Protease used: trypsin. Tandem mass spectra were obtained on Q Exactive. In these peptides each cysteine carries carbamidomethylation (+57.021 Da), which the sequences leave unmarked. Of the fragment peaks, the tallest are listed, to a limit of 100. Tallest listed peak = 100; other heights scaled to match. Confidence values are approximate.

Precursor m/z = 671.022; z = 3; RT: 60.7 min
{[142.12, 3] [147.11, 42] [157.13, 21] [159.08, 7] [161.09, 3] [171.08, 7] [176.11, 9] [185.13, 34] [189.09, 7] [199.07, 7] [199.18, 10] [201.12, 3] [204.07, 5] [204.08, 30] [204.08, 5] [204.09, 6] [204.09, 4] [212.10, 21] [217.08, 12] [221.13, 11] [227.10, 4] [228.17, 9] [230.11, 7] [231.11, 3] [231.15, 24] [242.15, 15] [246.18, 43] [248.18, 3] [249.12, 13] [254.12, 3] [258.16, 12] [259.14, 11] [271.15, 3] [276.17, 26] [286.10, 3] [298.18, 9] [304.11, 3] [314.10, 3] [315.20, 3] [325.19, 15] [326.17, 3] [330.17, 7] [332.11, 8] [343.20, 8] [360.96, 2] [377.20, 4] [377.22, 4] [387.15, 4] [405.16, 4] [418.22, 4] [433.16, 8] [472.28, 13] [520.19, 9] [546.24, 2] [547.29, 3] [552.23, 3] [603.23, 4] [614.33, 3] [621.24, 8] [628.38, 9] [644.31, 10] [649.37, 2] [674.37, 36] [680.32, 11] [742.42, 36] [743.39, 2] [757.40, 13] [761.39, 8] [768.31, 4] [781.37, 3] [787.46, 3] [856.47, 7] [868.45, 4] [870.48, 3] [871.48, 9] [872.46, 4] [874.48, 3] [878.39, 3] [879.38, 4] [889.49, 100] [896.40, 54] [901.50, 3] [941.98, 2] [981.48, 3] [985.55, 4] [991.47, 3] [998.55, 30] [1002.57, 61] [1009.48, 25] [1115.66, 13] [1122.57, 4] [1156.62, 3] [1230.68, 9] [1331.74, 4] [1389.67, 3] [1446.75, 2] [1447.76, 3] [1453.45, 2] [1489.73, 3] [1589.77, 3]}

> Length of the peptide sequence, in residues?
Peptide length = 17 residues.

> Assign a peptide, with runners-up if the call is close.
KFTSTDTDIIFNRPEVK
Assignment confidence: 0.99
Alternative assignments: none

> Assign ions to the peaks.
147.11 (y1), 161.09 (internal-TS-CO), 171.08 (internal-TS-H2O), 189.09 (internal-TS), 199.07 (internal-TD-H2O), 217.08 (internal-TD), 221.13 (internal-FT-CO), 227.10 (internal-PE), 228.17 (y2-H2O), 231.11 (internal-FT-H2O), 246.18 (y2), 248.18 (a2), 249.12 (internal-FT), 258.16 (b2-H2O), 259.14 (b2-NH3), 271.15 (internal-NR), 276.17 (b2), 286.10 (internal-STD-H2O), 304.11 (internal-STD), 314.10 (internal-DTD-H2O), 326.17 (internal-PEV), 330.17 (internal-TDI), 332.11 (internal-DTD), 377.22 (b3), 405.16 (internal-TSTD), 418.22 (internal-FNR), 433.16 (internal-TDTD), 472.28 (y4), 547.29 (b5-H2O), 628.38 (y5), 680.32 (b6), 742.42 (y6), 761.39 (b13-H2O^2+), 781.37 (b7), 868.45 (y15^2+), 871.48 (y7-H2O), 872.46 (y7-NH3), 878.39 (b8-H2O), 879.38 (b8-NH3), 889.49 (y7), 896.40 (b8), 941.98 (y16^2+), 981.48 (a9), 985.55 (y8-NH3), 991.47 (b9-H2O), 1002.57 (y8), 1009.48 (b9), 1115.66 (y9), 1122.57 (b10), 1230.68 (y10), 1331.74 (y11), 1446.75 (y12), 1447.76 (y12 13C)

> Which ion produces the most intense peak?
Peak at m/z 889.49, assigned y7: the last 7 residues (FNRPEVK), charge 1+.

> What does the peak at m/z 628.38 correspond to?
Ion y5 is the peak at m/z 628.38: the last 5 residues (RPEVK), charge 1+.